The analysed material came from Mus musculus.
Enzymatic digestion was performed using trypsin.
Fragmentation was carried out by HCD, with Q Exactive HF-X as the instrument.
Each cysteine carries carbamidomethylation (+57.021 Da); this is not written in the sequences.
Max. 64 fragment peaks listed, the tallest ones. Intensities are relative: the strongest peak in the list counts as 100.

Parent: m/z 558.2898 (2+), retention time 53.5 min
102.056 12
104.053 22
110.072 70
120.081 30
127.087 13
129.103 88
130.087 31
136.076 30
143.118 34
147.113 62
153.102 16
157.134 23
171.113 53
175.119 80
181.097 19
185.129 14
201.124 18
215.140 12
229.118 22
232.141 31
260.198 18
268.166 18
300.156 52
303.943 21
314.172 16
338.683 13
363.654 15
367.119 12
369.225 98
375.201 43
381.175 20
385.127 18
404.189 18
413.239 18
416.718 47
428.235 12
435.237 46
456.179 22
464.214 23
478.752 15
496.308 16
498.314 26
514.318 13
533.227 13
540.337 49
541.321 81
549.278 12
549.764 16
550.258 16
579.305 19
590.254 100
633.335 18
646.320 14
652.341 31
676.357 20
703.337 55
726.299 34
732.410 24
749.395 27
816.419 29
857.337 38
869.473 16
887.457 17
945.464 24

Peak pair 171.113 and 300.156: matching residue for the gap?
For a gap of 129.043, the match is glutamate (E), with residue mass 129.043.

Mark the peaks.
175.119 (y1) | 232.141 (y2) | 404.189 (y4) | 533.227 (y5) | 590.254 (y6) | 703.337 (y7) | 816.419 (y8) | 945.464 (y9) | 171.113 (b2) | 300.156 (b3) | 413.239 (b4) | 153.102 (b2-H2O) | 143.118 (a2) | 549.278 (precursor-H2O(2+)) | 314.172 (AEL internal) | 102.056 (imm. E)

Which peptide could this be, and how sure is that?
{"VAELLGEGDGR": 0.99}

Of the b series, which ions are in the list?
b2, b3 and b4.